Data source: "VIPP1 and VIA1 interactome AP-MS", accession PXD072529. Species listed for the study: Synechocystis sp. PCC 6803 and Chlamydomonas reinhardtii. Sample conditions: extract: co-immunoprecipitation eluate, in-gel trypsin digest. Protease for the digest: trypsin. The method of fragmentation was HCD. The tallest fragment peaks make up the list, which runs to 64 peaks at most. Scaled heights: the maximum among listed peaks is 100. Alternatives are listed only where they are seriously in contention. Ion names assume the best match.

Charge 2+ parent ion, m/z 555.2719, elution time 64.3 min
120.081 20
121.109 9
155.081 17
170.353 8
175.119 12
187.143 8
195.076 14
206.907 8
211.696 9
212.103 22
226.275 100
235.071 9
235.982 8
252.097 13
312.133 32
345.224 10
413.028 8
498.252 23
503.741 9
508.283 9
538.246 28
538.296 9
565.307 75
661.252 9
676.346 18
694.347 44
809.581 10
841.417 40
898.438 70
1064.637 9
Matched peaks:
* 120.08 = imm. F
* 155.08 = internal-PG
* 175.12 = y1
* 195.08 = b2-17
* 212.10 = b2
* 252.10 = b3-17
* 345.22 = y3
* 498.25 = y9(2+)
* 508.28 = y4
* 565.31 = y5
* 676.35 = y6-18
* 694.35 = y6
* 841.42 = y7
* 898.44 = y8
Possible peptides: {"NPGFEGYGLR": "99%"}
Chemical formula: C50H72N14O15 | Matched intensity: 59% | Backbone bonds with an ion: 8 of 9 | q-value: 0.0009 | Protein match: Uncharacterized protein (CHLRE_12g559850v5, A8JHR3) | Taxon: Chlamydomonas reinhardtii | Measured neutral mass: 1108.529 Da